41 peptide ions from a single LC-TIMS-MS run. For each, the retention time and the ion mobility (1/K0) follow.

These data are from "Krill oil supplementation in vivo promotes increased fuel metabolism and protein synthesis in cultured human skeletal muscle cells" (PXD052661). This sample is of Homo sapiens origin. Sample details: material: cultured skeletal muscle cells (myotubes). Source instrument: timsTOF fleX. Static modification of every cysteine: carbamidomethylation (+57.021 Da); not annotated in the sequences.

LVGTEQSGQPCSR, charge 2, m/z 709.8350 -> 1/K0 0.887, RT 9.0 min
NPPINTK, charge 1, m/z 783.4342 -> 1/K0 1.168, RT 7.5 min
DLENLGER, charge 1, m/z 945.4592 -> 1/K0 1.275, RT 16.1 min
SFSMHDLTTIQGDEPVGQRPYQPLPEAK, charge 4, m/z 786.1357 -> 1/K0 0.925, RT 32.8 min
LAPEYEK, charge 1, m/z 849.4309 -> 1/K0 1.215, RT 9.3 min
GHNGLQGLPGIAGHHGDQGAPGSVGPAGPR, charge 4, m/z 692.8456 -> 1/K0 0.864, RT 19.8 min
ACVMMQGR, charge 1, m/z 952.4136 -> 1/K0 1.268, RT 10.5 min
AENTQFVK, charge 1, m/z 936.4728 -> 1/K0 1.275, RT 9.7 min
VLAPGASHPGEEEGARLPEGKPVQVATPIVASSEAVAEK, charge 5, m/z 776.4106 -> 1/K0 0.965, RT 28.6 min
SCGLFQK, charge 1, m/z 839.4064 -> 1/K0 1.214, RT 13.1 min
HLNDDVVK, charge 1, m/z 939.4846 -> 1/K0 1.271, RT 8.2 min
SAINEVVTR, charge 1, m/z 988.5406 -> 1/K0 1.276, RT 14.9 min
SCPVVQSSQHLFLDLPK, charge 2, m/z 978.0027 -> 1/K0 1.139, RT 34.1 min
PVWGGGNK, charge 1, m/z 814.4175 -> 1/K0 1.194, RT 9.9 min
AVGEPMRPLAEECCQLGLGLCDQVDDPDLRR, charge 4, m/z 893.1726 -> 1/K0 0.946, RT 35.7 min
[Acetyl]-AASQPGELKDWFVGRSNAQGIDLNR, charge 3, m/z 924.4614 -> 1/K0 1.044, RT 32.4 min
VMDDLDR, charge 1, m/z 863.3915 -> 1/K0 1.238, RT 12.1 min
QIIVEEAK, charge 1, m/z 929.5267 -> 1/K0 1.274, RT 13.3 min
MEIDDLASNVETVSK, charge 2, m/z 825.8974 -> 1/K0 0.993, RT 32.8 min
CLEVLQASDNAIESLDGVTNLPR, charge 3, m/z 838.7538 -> 1/K0 1.006, RT 51.7 min
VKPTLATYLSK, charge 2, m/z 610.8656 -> 1/K0 0.882, RT 20.0 min
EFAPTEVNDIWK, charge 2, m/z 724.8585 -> 1/K0 0.935, RT 35.3 min
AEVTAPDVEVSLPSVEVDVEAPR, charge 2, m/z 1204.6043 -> 1/K0 1.169, RT 45.0 min
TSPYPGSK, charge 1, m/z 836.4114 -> 1/K0 1.190, RT 7.6 min
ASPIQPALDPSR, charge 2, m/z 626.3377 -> 1/K0 0.858, RT 20.9 min
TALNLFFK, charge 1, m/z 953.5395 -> 1/K0 1.275, RT 37.0 min
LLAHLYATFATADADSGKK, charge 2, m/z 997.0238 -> 1/K0 1.156, RT 26.7 min
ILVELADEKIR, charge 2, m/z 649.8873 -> 1/K0 0.925, RT 24.6 min
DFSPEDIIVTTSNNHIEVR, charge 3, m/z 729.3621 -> 1/K0 0.913, RT 39.2 min
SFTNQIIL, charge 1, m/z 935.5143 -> 1/K0 1.271, RT 39.9 min
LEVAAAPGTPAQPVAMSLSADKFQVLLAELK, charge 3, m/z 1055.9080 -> 1/K0 1.028, RT 55.9 min
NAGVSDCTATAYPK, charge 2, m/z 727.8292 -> 1/K0 0.921, RT 12.7 min
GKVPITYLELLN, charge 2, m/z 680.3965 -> 1/K0 0.915, RT 43.0 min
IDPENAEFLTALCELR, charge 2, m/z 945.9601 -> 1/K0 1.037, RT 50.5 min
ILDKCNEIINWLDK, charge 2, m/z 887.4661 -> 1/K0 1.026, RT 36.8 min
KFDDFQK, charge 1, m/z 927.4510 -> 1/K0 1.262, RT 9.8 min
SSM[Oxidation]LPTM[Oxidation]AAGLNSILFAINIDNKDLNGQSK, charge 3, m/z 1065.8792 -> 1/K0 1.003, RT 48.2 min
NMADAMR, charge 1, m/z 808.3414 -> 1/K0 1.196, RT 9.8 min
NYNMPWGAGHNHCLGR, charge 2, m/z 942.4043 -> 1/K0 1.022, RT 18.1 min
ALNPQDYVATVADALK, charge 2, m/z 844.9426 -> 1/K0 0.997, RT 48.9 min
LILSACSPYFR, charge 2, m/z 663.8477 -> 1/K0 0.901, RT 33.2 min